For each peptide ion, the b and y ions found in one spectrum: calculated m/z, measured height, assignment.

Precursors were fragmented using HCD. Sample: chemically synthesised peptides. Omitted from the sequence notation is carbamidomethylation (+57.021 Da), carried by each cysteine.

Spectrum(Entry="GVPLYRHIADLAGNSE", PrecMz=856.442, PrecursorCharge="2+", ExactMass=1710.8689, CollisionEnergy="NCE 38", peaks={148.060: (0.27, "y1"), 157.097: (0.19, "b2"), 235.092: (0.71, "y2"), 254.150: (0.20, "b3"), 349.135: (0.06, "y3"), 367.234: (0.04, "b4"), 406.157: (0.04, "y4"), 468.774: (0.06, "b8++"), 477.194: (0.06, "y5"), 504.293: (0.05, "b9++"), 561.806: (0.39, "b10++"), 618.348: (0.10, "b11++"), 682.378: (0.03, "b13++"), 686.398: (0.32, "b6"), 823.457: (0.35, "b7"), 936.541: (0.14, "b8"), 1007.578: (0.12, "b9"), 1122.605: (1.00, "b10"), 1182.586: (0.07, "y11"), 1235.690: (0.11, "b11"), 1306.727: (0.11, "b12"), 1345.650: (0.11, "y12"), 1363.748: (0.11, "b13"), 1458.734: (0.06, "y13"), 1477.791: (0.03, "b14"), 1555.786: (0.13, "y14")})

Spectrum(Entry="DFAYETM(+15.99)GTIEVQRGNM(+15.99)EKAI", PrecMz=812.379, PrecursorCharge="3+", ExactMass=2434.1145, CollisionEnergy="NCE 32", peaks={263.103: (1.00, "b2"), 331.234: (0.09, "y3"), 334.140: (0.70, "b3"), 460.277: (0.03, "y4"), 497.203: (0.04, "b4"), 645.827: (0.04, "y11++"), 702.369: (0.05, "y12++"), 752.893: (0.07, "y13++"), 781.404: (0.20, "y14++"), 854.921: (0.12, "y15++"), 905.445: (0.36, "y16++"), 969.967: (0.27, "y17++"), 1051.498: (0.14, "y18++"), 1062.536: (0.07, "y9"), 1087.017: (0.10, "y19++"), 1161.604: (0.06, "y10"), 1290.647: (0.07, "y11")})

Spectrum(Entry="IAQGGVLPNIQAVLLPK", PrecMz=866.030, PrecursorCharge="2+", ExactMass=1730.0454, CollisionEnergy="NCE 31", peaks={147.113: (0.04, "y1"), 185.128: (0.08, "b2"), 244.166: (0.31, "y2"), 313.187: (0.12, "b3"), 357.250: (0.08, "y3"), 370.208: (0.03, "b4"), 427.230: (0.06, "b5"), 470.334: (0.06, "y4"), 526.298: (0.25, "b6"), 546.842: (0.08, "y10++"), 569.402: (0.04, "y5"), 603.384: (0.06, "y11++"), 639.382: (0.11, "b7"), 640.439: (0.04, "y6"), 736.435: (0.20, "b8"), 768.498: (0.03, "y7"), 773.969: (0.03, "y15++"), 881.582: (0.02, "y8"), 995.625: (0.04, "y9"), 1092.678: (1.00, "y10"), 1162.658: (0.02, "b12"), 1205.762: (0.38, "y11"), 1304.830: (0.06, "y12"), 1361.851: (0.08, "y13"), 1418.873: (0.18, "y14"), 1487.894: (0.01, "b15"), 1546.932: (0.01, "y15")})

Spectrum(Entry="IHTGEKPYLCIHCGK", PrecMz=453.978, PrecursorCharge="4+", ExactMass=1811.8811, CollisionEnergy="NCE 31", peaks={147.113: (0.31, "y1"), 204.134: (0.24, "y2"), 251.116: (0.16, "y4++"), 251.150: (1.00, "b2"), 352.198: (0.08, "b3"), 364.165: (0.58, "y3"), 383.184: (0.87, "y9+++"), 444.215: (0.26, "y7++"), 501.224: (0.58, "y4"), 521.587: (0.42, "y13+++"), 525.747: (0.27, "y8++"), 538.262: (0.20, "b5"), 567.273: (0.30, "y14+++"), 574.273: (0.87, "y9++"), 614.308: (0.33, "y5"), 666.357: (0.07, "b6"), 731.352: (0.10, "y12++"), 774.339: (0.57, "y6"), 887.423: (0.39, "y7"), 1050.486: (0.18, "y8"), 1147.539: (0.10, "y9")})

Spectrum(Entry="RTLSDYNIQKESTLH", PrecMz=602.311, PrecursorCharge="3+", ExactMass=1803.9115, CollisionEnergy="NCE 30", peaks={156.077: (1.00, "y1"), 229.124: (0.02, "y4++"), 269.161: (0.09, "y2"), 357.693: (0.06, "y6++"), 368.685: (0.03, "b6++"), 370.208: (0.03, "y3"), 371.240: (0.06, "b3"), 421.722: (0.05, "y7++"), 425.706: (0.07, "b7++"), 457.241: (0.12, "y4"), 458.272: (0.03, "b4"), 478.264: (0.08, "y8++"), 482.248: (0.05, "b8++"), 535.285: (0.05, "y9++"), 573.299: (0.51, "b5"), 586.283: (0.23, "y5"), 616.817: (0.12, "y10++"), 674.846: (0.12, "b11++"), 714.378: (0.27, "y6"), 718.362: (0.05, "b12++"), 736.362: (0.24, "b6"), 768.886: (0.05, "b13++"), 825.428: (0.21, "b14++"), 842.437: (0.17, "y7"), 850.405: (0.57, "b7"), 955.521: (0.04, "y8"), 963.489: (0.23, "b8"), 1069.564: (0.02, "y9"), 1091.548: (0.20, "b9")})

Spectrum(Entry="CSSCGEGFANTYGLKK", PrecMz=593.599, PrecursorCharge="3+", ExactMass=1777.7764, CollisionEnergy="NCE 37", peaks={147.113: (0.52, "y1"), 248.070: (0.97, "b2"), 275.208: (0.67, "y2"), 335.102: (0.22, "b3"), 355.216: (0.07, "y6++"), 388.292: (0.21, "y3"), 445.313: (0.84, "y4"), 495.133: (0.10, "b4"), 549.801: (0.10, "y10++"), 552.154: (0.11, "b5"), 608.377: (0.76, "y5"), 709.424: (0.77, "y6"), 722.848: (0.07, "y13++"), 738.218: (0.45, "b7"), 823.467: (0.94, "y7"), 894.504: (1.00, "y8"), 1041.573: (0.19, "y9"), 1098.594: (0.44, "y10"), 1284.658: (0.20, "y12")})

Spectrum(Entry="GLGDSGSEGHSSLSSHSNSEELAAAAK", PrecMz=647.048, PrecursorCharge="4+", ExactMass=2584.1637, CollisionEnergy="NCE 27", peaks={171.113: (0.18, "b2"), 218.150: (0.01, "y2"), 228.134: (0.04, "b3"), 343.161: (0.01, "b4"), 614.302: (0.03, "y12++"), 700.326: (0.03, "y21+++"), 701.334: (0.01, "y14++"), 719.333: (0.09, "y22+++"), 748.344: (0.22, "y23+++"), 786.686: (0.10, "y24+++"), 801.392: (0.01, "y16++"), 805.693: (1.00, "y25+++"), 844.908: (0.04, "y17++"), 941.948: (0.03, "y19++"), 1003.505: (0.01, "y10"), 1090.537: (0.03, "y11")})